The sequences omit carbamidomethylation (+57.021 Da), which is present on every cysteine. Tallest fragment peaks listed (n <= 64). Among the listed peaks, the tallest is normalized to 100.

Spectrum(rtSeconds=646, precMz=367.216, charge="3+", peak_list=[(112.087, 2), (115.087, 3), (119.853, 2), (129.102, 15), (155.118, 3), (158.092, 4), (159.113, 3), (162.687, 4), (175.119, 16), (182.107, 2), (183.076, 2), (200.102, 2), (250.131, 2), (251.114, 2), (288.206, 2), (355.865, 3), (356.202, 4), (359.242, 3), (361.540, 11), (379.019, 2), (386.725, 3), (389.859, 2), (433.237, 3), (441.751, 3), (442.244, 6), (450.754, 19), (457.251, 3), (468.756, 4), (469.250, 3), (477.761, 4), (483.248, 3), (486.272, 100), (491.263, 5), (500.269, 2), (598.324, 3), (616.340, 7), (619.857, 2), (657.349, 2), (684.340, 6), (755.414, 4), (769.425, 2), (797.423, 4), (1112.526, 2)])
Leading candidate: KAQREQAIR 0.99
Matched intensity: 70%
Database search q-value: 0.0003
From protein: Large ribosomal subunit protein eL24 (RPL24, P83731)
Protein's organism: Homo sapiens
Order not shown by the fragments: E5-Q6
Peaks accounted for: immonium R-17 (112.087), y1-17 (158.092), y1 (175.119), internal AQ (200.102), y2 (288.206), internal AQR (356.202), y3 (359.242), precursor-17^3 (361.540), y6^2 (386.725), y7-18^2 (441.751), y7-17^2 (442.244), y7^2 (450.754), y8-17^2 (477.761), y8^2 (486.272), y5-18 (598.324), y5 (616.340), y6-17 (755.414)

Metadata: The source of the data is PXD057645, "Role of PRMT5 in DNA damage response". Taxon: Homo sapiens. Digestion protease: trypsin. The measurements used Orbitrap Exploris 240 as the mass spectrometer and HCD for fragmentation.